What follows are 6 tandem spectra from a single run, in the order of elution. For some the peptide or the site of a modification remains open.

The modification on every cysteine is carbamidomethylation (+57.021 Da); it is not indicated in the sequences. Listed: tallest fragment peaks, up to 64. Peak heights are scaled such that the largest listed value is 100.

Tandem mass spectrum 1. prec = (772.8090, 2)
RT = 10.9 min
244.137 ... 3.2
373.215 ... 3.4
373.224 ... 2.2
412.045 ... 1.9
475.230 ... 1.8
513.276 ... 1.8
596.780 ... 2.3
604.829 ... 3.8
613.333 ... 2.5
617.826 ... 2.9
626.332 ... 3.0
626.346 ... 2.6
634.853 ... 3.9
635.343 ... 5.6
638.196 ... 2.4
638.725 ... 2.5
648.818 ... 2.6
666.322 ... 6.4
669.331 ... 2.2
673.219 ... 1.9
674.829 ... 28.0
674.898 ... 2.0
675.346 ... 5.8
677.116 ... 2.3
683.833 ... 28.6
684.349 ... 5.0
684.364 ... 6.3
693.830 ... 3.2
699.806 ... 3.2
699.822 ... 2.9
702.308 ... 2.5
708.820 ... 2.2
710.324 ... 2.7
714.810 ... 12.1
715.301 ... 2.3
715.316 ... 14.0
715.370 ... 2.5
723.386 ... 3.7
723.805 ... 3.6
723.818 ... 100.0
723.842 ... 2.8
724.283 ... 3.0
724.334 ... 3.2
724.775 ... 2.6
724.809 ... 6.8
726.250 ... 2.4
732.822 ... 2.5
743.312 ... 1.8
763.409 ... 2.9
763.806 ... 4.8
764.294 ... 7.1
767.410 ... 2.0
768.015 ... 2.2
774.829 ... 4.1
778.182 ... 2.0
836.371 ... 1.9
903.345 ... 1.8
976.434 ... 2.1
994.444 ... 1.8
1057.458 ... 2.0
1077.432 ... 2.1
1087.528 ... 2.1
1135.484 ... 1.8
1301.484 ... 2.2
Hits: unknown
Observed mass: 1543.603 Da

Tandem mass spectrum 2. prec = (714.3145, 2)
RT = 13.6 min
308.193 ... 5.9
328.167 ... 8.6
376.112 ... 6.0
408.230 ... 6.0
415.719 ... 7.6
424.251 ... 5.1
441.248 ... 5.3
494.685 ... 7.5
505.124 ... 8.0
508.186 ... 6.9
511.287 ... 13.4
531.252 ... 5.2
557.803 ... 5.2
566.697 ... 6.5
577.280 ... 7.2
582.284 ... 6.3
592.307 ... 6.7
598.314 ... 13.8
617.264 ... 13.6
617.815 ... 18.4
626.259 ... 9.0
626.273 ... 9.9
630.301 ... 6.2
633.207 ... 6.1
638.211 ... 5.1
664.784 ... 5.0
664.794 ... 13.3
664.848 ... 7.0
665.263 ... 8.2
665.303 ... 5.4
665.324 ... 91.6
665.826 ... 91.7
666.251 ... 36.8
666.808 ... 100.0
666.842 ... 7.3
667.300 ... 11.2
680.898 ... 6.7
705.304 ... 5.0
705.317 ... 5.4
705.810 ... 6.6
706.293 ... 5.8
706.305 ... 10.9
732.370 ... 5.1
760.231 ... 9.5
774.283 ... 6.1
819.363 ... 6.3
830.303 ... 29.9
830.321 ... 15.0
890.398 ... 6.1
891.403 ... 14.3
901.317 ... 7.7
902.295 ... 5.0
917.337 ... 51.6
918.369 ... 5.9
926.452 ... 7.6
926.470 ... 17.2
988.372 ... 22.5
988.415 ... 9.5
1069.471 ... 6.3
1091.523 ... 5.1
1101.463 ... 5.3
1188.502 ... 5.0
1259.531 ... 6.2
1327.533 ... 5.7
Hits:
1. PAASIASGGSNSS[Phospho]NK, toss-up
2. PAASIASGGSNS[Phospho]SNK, toss-up
3. PAASIASGGS[Phospho]NSSNK, long shot
These differ only in where the modification sits.
Protein: SWI/SNF-related matrix-associated actin-dependent regulator of chromatin subfamily A member 5 (SMARCA5, O60264); Taxon: Homo sapiens; Observed mass: 1426.614 Da
Assignments for the leading candidate: 665.826 parent-H3PO4++ isotope | 665.324 parent-H3PO4++ | 917.337 y9 | 830.303 y8 | 988.372 y10 | 598.314 b7 | 511.287 b6 | 494.685 y10++ | 705.810 parent-NH3++ | 819.363 y9-H3PO4 | 1069.471 b13-H3PO4 | 1259.531 y13 | 890.398 y10-H3PO4 | 1101.463 y11 | 531.252 y5-H3PO4 | 1188.502 y12 | 705.304 parent-H2O++

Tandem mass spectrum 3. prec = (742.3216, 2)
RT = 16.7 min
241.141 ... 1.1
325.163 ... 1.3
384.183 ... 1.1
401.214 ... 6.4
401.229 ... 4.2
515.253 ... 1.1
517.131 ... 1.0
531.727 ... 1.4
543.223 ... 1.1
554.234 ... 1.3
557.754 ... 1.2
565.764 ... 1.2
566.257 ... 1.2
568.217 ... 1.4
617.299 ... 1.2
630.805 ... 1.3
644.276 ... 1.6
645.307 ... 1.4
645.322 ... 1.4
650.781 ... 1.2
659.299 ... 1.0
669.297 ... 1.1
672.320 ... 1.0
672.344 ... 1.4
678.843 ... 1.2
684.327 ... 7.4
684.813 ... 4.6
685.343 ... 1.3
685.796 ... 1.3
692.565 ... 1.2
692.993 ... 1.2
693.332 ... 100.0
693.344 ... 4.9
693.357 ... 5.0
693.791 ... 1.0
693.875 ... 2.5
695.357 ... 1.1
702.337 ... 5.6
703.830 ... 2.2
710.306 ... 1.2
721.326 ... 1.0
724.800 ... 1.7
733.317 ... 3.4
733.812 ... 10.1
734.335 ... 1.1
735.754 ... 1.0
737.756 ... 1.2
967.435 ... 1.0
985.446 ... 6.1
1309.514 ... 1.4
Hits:
1. PSANRENFS[Phospho]PER, very likely
Precursor error: +2.3 ppm; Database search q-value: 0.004; Protein: E3 ubiquitin-protein ligase RBBP6 (RBBP6, Q7Z6E9); Taxon: Homo sapiens; Observed mass: 1482.629 Da
Assignments: 693.332 parent-H3PO4++ | 733.812 parent-NH3++ | 401.214 y3 | 985.446 b9-H3PO4 | 733.317 parent-H2O++ | 568.217 y4 | 1309.514 b11 | 617.299 y5-H3PO4 | 565.764 y9-H3PO4++ | 384.183 y3-NH3 | 693.791 y11++

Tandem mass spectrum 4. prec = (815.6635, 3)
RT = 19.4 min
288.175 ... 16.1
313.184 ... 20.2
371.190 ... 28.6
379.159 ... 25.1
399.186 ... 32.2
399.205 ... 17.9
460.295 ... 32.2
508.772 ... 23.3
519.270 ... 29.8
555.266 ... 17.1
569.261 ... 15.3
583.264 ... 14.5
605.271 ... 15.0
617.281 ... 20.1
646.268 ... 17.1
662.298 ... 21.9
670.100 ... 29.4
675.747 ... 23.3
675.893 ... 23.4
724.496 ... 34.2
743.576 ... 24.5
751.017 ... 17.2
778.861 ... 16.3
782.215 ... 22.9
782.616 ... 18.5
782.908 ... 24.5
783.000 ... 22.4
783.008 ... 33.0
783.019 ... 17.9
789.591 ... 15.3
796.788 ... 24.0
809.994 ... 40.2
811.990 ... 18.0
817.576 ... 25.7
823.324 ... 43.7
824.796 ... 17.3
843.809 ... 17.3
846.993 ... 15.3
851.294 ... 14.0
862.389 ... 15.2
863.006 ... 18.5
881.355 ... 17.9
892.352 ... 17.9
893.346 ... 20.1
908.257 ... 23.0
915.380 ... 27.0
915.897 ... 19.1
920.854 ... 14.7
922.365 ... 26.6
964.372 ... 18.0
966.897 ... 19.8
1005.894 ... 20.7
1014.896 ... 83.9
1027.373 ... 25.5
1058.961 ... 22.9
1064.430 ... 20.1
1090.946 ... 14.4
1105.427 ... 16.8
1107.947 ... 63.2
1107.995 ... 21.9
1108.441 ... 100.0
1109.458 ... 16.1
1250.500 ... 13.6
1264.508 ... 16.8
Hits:
1. TESVTSGPMSPEGS[Phospho]PS[Phospho]KS[Phospho]PSKK, long shot
2. TESVTSGPMS[Phospho]PEGS[Phospho]PSKS[Phospho]PSKK, long shot
3. TESVTSGPMSPEGS[Phospho]PSKS[Phospho]PS[Phospho]KK, long shot
4. TESVTSGPMSPEGSPS[Phospho]KS[Phospho]PS[Phospho]KK, long shot
These differ only in where the modification sits.
Observed mass: 2443.969 Da
Assignments for the leading candidate: 1108.441 y20++ isotope | 1014.896 y18++ | 1107.947 y20++ | 809.994 parent-NH3+++ | 399.186 b4-H2O | 915.380 y17-H3PO4++ | 1058.961 y20-H3PO4++ | 783.000 parent-H3PO4+++ | 662.298 b7 | 1005.894 y18-H2O++ | 1064.430 y19++ | 964.372 y17++ | 892.352 y15++ | 920.854 y16++

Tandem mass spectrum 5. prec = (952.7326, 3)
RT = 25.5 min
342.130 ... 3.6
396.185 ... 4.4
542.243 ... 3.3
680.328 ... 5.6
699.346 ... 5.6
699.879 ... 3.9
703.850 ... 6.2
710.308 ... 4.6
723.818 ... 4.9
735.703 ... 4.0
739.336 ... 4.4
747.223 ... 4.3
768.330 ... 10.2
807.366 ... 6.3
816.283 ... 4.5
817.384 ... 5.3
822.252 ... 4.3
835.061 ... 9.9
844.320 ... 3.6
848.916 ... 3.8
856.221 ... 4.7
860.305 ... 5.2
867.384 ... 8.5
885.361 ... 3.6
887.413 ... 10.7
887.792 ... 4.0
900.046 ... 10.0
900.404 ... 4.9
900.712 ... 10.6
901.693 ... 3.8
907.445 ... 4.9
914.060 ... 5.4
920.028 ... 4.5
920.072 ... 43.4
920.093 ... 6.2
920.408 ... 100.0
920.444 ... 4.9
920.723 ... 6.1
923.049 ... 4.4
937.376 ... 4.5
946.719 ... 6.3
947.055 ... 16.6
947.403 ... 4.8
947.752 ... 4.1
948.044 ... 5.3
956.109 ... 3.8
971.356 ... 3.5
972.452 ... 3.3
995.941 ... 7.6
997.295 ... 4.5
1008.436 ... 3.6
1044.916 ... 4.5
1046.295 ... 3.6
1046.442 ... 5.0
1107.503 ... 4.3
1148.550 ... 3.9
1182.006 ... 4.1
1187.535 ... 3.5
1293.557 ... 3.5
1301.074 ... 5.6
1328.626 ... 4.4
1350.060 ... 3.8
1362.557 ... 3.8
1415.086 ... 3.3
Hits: none found
Observed mass: 2855.176 Da

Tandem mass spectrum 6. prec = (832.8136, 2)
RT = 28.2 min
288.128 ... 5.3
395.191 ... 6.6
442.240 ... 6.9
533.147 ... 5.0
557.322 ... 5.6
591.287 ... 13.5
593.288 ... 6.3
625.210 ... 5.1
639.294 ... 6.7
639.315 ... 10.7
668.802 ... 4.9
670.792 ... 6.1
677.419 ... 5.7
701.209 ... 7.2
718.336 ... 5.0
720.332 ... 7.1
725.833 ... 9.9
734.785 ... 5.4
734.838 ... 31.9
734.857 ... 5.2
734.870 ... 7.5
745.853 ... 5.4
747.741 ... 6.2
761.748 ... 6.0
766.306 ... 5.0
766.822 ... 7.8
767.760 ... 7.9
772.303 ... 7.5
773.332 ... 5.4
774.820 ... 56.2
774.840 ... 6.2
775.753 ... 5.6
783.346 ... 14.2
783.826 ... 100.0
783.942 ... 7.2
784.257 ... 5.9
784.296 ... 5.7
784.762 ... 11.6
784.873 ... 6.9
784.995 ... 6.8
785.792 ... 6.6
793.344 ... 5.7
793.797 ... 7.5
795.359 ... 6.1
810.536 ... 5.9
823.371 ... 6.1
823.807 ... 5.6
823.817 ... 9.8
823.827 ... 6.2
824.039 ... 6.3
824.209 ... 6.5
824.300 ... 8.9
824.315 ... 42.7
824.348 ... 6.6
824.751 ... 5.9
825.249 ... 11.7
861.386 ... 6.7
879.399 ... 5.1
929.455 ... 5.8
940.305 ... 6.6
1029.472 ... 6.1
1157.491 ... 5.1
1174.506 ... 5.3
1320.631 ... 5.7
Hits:
1. KPFS[Phospho]VSS[Phospho]T[Phospho]PTMSR, toss-up
2. KPFS[Phospho]VS[Phospho]ST[Phospho]PTMSR, long shot
3. KPFSVS[Phospho]S[Phospho]T[Phospho]PTMSR, long shot
These differ only in where the modification sits.
Observed mass: 1663.613 Da
Assignments for the leading candidate: 783.826 parent-H3PO4++ | 591.287 y5 | 824.300 parent-NH3++ | 772.303 y6 | 442.240 b4-H3PO4 | 639.294 b5 | 795.359 b7-H3PO4 | 823.807 parent-H2O++

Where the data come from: Derived from Homo sapiens. Sample conditions: strain: HEK293T; material: cell lysate; extract: TiO2 phosphopeptide enrichment; genotype: GFP only (control). Enzyme: trypsin.